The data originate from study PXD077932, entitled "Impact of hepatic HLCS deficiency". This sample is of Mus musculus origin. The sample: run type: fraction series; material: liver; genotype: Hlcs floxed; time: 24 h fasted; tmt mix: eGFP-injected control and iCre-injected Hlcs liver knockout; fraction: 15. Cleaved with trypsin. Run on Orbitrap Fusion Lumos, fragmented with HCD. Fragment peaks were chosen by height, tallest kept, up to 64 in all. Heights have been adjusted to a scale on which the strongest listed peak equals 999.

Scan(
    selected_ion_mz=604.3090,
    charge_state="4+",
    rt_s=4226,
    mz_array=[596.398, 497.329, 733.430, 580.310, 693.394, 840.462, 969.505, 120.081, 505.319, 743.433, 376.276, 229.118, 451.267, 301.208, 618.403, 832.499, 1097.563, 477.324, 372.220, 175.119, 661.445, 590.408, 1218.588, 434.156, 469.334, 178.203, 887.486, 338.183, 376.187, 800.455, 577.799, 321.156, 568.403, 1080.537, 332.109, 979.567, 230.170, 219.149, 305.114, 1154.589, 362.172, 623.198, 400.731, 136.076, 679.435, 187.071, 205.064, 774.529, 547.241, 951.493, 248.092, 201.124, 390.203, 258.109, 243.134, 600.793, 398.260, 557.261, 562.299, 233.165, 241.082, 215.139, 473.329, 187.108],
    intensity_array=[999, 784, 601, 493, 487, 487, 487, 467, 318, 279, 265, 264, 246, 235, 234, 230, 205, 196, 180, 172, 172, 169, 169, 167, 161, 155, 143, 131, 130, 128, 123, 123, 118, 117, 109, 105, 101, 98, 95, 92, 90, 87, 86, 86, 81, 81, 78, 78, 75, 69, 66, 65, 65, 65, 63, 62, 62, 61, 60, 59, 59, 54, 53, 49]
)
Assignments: y1 +R at 175.119; y2 +Y at 338.183; y3 +I at 451.267; y4 +E at 580.310; y5 +L at 693.394; y6 +F at 840.462; y7 +E at 969.505; y8 +Q at 1097.563; b1 +[+229.1629]-A at 301.208; b2 +P at 398.260; b3 +V at 497.329; b4 +V at 596.398; b5 +M[+15.9949] at 743.433; b6 +G at 800.455; b7 +S at 887.486; b10 +SED at 1218.588; y2-NH3 at 321.156; y4-H2O at 562.299; y7-H2O at 951.493; y8-NH3 at 1080.537; b5-CH4SO at 679.435; b10-CH4SO at 1154.589; a3 at 469.334; a4 at 568.403; int(M[+15.9949]G) at 205.064; int(LE-CO) at 215.139; int(LE) at 243.134; int(QE) at 258.109; int(SED) at 332.109; int(EFL) at 390.203; immonium F at 120.081; immonium Y at 136.076; tag ion at 230.170
Candidate sequences:
1. [+229.1629]-APVVM[+15.9949]GSSEDVQEFLEIYR [99%]
Modified residues: a TMT 6/10/11-plex tag on the N-terminus and oxidation on M5
Molecular formula: C104[13C]4H169N24[15N]O35S
Cleavages seen: 16 of 18
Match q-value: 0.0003
Protein's organism: Mus musculus
Residues whose order the peaks leave open: S8-D10